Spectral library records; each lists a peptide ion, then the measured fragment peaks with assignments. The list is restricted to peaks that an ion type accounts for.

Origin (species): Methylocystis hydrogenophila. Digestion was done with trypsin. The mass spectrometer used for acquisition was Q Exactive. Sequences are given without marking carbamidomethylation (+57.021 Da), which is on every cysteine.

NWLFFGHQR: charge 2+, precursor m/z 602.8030
(86.097,318) "immonium L/I" / (101.071,37) "immonium Q" /
(110.072,65) "immonium H" / (120.081,206) "immonium F" /
(159.092,192) "immonium W" / (175.119,180) "y1+" /
(272.176,55) "int(WL-CO)" / (273.135,928) "a2+" /
(283.119,84) "b2-H2O+" / (284.103,148) "b2-NH3+" /
(300.172,41) "int(WL)" / (301.130,539) "b2+" /
(303.178,74) "y2+" / (396.202,60) "y6++" /
(397.187,49) "b3-NH3+" / (414.214,384) "b3+" /
(440.235,58) "y3+" / (452.745,47) "y7++" /
(497.258,272) "y4+" / (537.271,60) "y8-NH3++" /
(644.326,480) "y5+" / (774.367,58) "y6-NH3+" /
(791.395,999) "y6+" / (887.458,46) "y7-NH3+" /
(904.479,858) "y7+"
Conf.: secure, 99%

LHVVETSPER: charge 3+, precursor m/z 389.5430
(84.045,128) "immonium E-H2O" / (86.097,134) "immonium L/I" /
(102.055,148) "immonium E" / (110.072,180) "immonium H" /
(171.149,35) "int(VV-CO)" / (175.119,351) "y1+" /
(199.145,34) "int(VV)" / (201.111,455) "y3++" /
(209.139,26) "int(HV-CO)" / (223.155,90) "a2+" /
(227.102,32) "int(PE)" / (237.135,61) "int(HV)" /
(244.627,66) "y4++" / (251.150,520) "b2+" /
(287.136,31) "y2-NH3+" / (304.162,183) "y2+" /
(331.185,32) "b6-H2O++" / (336.202,30) "int(HVV)" /
(350.219,407) "b3+" / (383.205,58) "y3-H2O+" /
(384.187,72) "y3-NH3+" / (401.214,999) "y3+" /
(449.286,135) "b4+" / (488.246,182) "y4+" /
(578.329,122) "b5+" / (589.295,93) "y5+" /
(661.369,136) "b6-H2O+" / (679.375,43) "b6+"
Conf.: secure, 99%

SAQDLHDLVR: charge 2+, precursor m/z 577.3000
(84.045,385) "immonium Q-NH3" / (86.097,999) "immonium L/I" /
(101.071,761) "immonium Q" / (110.072,575) "immonium H" /
(131.082,662) "a2+" / (159.077,502) "b2+" /
(175.119,670) "y1+" / (320.182,200) "y5++" /
(387.271,293) "y3+" / (402.163,307) "b4+" /
(434.240,176) "y7++" / (489.262,331) "y8-H2O++" /
(489.756,728) "y8-NH3++" / (498.267,297) "y8++" /
(502.299,443) "y4+" / (533.787,313) "y9++" /
(568.297,242) "parent-H2O++" / (639.358,712) "y5+" /
(752.444,400) "y6+" / (867.469,754) "y7+" /
(995.526,217) "y8+"
Conf.: secure, 99%

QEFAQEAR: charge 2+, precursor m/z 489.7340
(84.045,160) "immonium E-H2O" / (101.071,185) "a1+" /
(102.055,42) "immonium E" / (120.081,925) "immonium F" /
(158.092,40) "y1-NH3+" / (175.119,206) "y1+" /
(191.118,99) "int(FA-CO)" / (200.103,22) "int(AQ)" /
(219.112,94) "int(FA)" / (230.113,190) "a2+" /
(240.098,266) "b2-H2O+" / (241.080,118) "b2-NH3+" /
(246.156,380) "y2+" / (258.108,139) "b2+" /
(287.651,38) "y5++" / (361.186,37) "y6++" /
(375.198,235) "y3+" / (387.166,45) "b3-H2O+" /
(388.150,186) "b3-NH3+" / (458.205,21) "b4-H2O+" /
(459.190,44) "b4-NH3+" / (480.730,999) "parent-H2O++" /
(486.230,111) "y4-NH3+" / (503.258,411) "y4+" /
(557.270,64) "y5-NH3+" / (574.294,512) "y5+" /
(586.264,47) "b5-H2O+" / (715.302,74) "b6-H2O+" /
(721.362,623) "y6+" / (850.415,81) "y7+"
Conf.: secure, 99%